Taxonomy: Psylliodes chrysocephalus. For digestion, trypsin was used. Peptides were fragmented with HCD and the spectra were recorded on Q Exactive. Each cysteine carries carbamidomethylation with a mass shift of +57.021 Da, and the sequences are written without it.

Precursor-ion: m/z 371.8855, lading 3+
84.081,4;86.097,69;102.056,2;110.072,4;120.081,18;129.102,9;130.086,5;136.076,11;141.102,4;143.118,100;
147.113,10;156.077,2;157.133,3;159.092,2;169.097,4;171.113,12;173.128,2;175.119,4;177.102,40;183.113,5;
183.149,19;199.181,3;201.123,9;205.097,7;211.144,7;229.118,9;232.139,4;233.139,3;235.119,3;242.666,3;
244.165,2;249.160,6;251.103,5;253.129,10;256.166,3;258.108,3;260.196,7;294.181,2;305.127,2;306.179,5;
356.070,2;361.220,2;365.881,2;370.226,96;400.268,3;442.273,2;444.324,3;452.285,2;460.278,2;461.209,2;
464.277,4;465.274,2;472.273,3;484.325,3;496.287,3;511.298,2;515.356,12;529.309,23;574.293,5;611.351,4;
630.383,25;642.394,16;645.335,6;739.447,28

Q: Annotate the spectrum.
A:
147.113  y1 +K
244.165  y2 +P
400.268  y3 +R
529.309  y4 +E
642.394  y5 +I
739.447  y6 +P
370.226  y6^2
472.273  y8^2 +GF
171.113  b2 +GI
129.102  y1-18
130.086  y1-17
511.298  y4-18
361.220  y6-18^2
143.118  a2
365.881  p-18^3
177.102  GF-28 internal
183.149  PI-28 internal
205.097  GF internal
211.144  PI internal
496.287  PIER internal
84.081  imm(K-17)
86.097  imm(L/I)
102.056  imm(E)
120.081  imm(F)

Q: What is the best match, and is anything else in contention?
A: GIGFPIERPK
Match probability: 0.99
Close rivals: nothing close

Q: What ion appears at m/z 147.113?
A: m/z 147.113 is y1: the last residue (K), charge 1+.

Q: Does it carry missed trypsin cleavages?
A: Count: 0.